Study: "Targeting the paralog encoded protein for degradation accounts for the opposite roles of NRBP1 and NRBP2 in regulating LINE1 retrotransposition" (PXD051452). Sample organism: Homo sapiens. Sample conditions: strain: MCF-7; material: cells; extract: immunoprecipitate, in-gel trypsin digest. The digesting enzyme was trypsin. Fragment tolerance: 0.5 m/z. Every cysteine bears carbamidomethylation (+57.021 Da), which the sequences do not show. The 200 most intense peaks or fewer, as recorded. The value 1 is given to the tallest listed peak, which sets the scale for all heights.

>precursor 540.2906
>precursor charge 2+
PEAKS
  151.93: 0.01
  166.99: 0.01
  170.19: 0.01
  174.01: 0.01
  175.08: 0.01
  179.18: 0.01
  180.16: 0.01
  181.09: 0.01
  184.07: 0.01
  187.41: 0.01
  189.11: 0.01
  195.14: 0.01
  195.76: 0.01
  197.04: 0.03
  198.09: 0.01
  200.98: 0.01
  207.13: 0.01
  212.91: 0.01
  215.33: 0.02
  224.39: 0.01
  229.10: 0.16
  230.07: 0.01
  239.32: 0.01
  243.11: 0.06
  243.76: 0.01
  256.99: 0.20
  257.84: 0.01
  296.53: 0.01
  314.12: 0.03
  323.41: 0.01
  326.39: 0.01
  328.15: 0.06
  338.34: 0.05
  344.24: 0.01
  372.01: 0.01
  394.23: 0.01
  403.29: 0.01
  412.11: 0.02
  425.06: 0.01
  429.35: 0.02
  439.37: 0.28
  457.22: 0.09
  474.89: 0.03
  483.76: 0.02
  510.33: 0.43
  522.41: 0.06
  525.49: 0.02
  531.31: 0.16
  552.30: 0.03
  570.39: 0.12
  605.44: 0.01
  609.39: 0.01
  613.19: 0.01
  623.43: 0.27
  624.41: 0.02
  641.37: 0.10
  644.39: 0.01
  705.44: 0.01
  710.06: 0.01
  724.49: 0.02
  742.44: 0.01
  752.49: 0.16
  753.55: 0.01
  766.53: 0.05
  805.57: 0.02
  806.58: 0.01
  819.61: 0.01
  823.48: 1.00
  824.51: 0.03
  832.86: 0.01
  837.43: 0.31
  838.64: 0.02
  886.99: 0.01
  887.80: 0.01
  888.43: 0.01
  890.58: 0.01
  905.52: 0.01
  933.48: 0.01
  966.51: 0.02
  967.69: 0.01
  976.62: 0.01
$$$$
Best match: LE(me)GE(me)IATYR, 90%
Mods: methylation on E2 and methylation on E4
Elemental formula: C48H78N12O16
Monoisotopic mass: 1078.5659 Da
Precursor error: +0.7 ppm
Backbone bonds with an ion: 7 of 8
From protein: Keratin, type I cuticular Ha6 (KRT36, O76013)
Species: Homo sapiens
Order taken from the database: Y8-R9
What each peak is:
229.10 a2
314.12 b3
338.34 y2
429.35 a4
439.37 y3
457.22 b4
474.89 y8-H2O²⁺
483.76 y8²⁺
510.33 y4
531.31 precursor-H2O²⁺
552.30 b5-H2O
570.39 b5
623.43 y5
624.41 y5 iso1
641.37 b6
766.53 y6
823.48 y7
824.51 y7 iso1
966.51 y8
967.69 y8 iso1